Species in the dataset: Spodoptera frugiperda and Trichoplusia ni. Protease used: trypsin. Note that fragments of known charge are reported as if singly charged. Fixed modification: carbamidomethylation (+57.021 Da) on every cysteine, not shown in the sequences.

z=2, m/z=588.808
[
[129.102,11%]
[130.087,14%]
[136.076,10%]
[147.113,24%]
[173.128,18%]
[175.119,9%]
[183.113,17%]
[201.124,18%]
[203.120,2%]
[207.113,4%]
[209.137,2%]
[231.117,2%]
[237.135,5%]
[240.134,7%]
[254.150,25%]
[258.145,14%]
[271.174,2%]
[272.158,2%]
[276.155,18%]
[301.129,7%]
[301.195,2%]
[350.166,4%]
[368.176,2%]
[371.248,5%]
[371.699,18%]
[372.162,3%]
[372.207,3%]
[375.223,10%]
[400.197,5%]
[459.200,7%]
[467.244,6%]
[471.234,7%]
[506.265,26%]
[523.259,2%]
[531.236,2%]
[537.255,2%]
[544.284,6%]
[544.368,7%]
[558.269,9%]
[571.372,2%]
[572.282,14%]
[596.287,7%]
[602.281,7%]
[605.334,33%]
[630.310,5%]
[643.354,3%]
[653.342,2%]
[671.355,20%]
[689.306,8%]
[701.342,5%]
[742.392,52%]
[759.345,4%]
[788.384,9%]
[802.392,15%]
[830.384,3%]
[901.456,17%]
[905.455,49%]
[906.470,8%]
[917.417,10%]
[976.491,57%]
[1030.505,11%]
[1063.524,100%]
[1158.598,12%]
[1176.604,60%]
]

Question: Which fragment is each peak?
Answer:
ion	m/z
y1 +K	147.11
y2 +E	276.16
y3 +V	375.22
y4 +M	506.27
y5 +V	605.33
y6 +H	742.39
y6^2	371.70
y7 +Y	905.46
y8 +A	976.49
y9 +S	1063.52
b2 +LS	201.12
b3 +A	272.16
b5 +YH	572.28
b6 +V	671.36
b7 +M	802.39
b8 +V	901.46
b9 +E	1030.51
y1-H2O	129.10
y1-NH3	130.09
y2-H2O	258.15
y9-H2O^2	523.26
b2-H2O	183.11
b3-H2O	254.15
b6-H2O	653.34
a2	173.13
a5	544.28
a6	643.35
precursor	1176.60
VM-CO internal	203.12
VM internal	231.12
HV internal	237.14
YH internal	301.13
HVM internal	368.18
YHV internal	400.20
SAYH internal	459.20
HVMV internal	467.24
AYHV internal	471.23
YHVM internal	531.24
imm Y	136.08

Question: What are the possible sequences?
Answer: LSAYHVMVEK
Confidence in the match: near certain

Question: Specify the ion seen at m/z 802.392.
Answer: m/z 802.392 is identified as b7, representing the first 7 residues (LSAYHVM), charge 1+.